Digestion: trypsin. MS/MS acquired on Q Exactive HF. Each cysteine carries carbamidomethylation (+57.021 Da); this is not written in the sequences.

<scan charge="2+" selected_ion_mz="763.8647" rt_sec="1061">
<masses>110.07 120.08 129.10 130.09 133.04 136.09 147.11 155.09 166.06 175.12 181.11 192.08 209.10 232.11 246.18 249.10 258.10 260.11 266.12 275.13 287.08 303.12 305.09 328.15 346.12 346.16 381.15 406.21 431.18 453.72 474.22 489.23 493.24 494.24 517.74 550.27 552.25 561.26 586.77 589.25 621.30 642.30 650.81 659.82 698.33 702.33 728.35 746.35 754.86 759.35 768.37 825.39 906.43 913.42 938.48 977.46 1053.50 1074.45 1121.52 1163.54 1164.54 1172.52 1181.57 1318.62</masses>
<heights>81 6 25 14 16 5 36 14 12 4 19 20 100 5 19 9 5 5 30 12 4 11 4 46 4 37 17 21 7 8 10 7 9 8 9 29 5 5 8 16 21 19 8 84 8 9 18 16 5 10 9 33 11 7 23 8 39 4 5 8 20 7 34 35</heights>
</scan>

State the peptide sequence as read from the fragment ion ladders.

The precursor ion (m/z 763.8647, charge 2+) has a neutral mass of 1525.715 Da.

From the C-terminus, the y series, with water plus one proton (19.018) as its origin:
y1 147.11: +128.09 = K
y2 246.18: +99.07 = V
y3 406.21: +160.03 = C(+57.02)
y4 493.24: +87.03 = S
y5 550.27: +57.03 = G
y6 621.30: +71.03 = A
y7 768.37: +147.07 = F
y8 825.39: +57.02 = G
y9 938.48: +113.09 = L/I
y10 1053.50: +115.02 = D
y11 1181.57: +128.07 = Q
y12 1318.62: +137.05 = H
Step from the final y ion to the whole peptide (MH+): 208.10 = tentatively A + H, order unknown

Series: b; read from: N-terminus; start: a proton (1.007):
b2 209.10: +208.09 = tentatively A + H, order unknown
b3 346.16: +137.06 = H
b4 474.22: +128.06 = Q
b5 589.25: +115.03 = D
b6 702.33: +113.08 = L/I
b7 759.35: +57.02 = G
b8 906.43: +147.08 = F
b9 977.46: +71.03 = A
b11 1121.52: +144.06 = tentatively G + S, order unknown
Subtract the last b ion from the whole peptide (MH+, less water): 387.19 = a stretch that the mass alone does not identify

Partial sequence: [gap 208.09]HQDLGFAGSCVK. Read L as L or I.

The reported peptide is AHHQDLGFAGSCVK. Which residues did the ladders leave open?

The gap of 208.09 is AH, calculated 208.096.
Peptide mass: 1525.710 Da (calculated).

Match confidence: very high, 99%
Annotated peaks: b2 at 209.10, y12^2 at 659.82, imm(H) at 110.07, b3-H2O at 328.15, y10 at 1053.50, b3 at 346.16, y1 at 147.11, y12 at 1318.62, y11 at 1181.57, y8 at 825.39, internal HQ at 266.12, y5 at 550.27, y1-H2O at 129.10, y9 at 938.48, y6 at 621.30, y3 at 406.21, y11-NH3 at 1164.54, a2 at 181.11, y2 at 246.18, y13^2 at 728.35, internal HQD at 381.15, b5 at 589.25, imm(C(cam)) at 133.04, y1-NH3 at 130.09, internal HH at 275.13, b8 at 906.43, b7 at 759.35, b4 at 474.22, y4 at 493.24, b6 at 702.33, y7 at 768.37, b10^2 at 517.74, y12-H2O^2 at 650.81, b9 at 977.46, internal HQDL at 494.24, y11-H2O at 1163.54, b8^2 at 453.72, b9^2 at 489.23, imm(F) at 120.08, b11 at 1121.52, internal CV-CO at 232.11, b11^2 at 561.26, b11-H2O^2 at 552.25, internal CV at 260.11, precursor-H2O^2 at 754.86, internal GSC at 305.09, internal GSC-H2O at 287.08